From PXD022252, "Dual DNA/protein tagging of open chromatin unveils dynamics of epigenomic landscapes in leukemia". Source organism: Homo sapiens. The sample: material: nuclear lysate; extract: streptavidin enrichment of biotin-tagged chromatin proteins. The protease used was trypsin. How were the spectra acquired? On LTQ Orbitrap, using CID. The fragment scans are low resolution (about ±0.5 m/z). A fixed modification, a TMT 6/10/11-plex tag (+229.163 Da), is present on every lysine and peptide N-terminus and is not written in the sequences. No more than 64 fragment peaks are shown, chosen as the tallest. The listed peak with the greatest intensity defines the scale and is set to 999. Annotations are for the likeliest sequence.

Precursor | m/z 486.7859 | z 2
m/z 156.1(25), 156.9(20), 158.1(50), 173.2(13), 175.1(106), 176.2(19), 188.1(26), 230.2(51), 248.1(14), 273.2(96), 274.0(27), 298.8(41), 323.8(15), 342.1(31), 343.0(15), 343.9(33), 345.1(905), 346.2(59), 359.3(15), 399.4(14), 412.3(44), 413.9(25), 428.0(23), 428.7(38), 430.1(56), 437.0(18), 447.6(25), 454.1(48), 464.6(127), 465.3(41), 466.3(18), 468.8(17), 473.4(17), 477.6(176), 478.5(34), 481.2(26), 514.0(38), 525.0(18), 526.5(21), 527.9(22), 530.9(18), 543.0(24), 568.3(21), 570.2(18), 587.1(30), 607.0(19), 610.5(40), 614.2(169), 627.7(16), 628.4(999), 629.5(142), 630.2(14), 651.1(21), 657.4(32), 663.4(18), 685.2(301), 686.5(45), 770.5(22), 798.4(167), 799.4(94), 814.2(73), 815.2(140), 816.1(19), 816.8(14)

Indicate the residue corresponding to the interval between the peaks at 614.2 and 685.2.
The spacing comes out at 71.0. That corresponds to alanine (A), residue mass 71.0.

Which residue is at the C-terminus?
Arginine, symbol R.

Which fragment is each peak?
175.1 y1
430.1 y4
628.4 y6
345.1 b1
614.2 b4
685.2 b5
798.4 b6
158.1 y1-NH3
342.1 y3-NH3
477.6 prec-H2O^2
629.5 y6 iso1
799.4 b6 iso1

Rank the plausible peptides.
DPTAALR [99%]

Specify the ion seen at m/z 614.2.
The peak at m/z 614.2 is the ion b4, which here means the first 4 residues (DPTA), charge 1+.

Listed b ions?
b1, b4, b5 and b6.

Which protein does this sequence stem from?
Pseudouridylate synthase 7 homolog (PUS7, Q96PZ0), residues 430 to 436.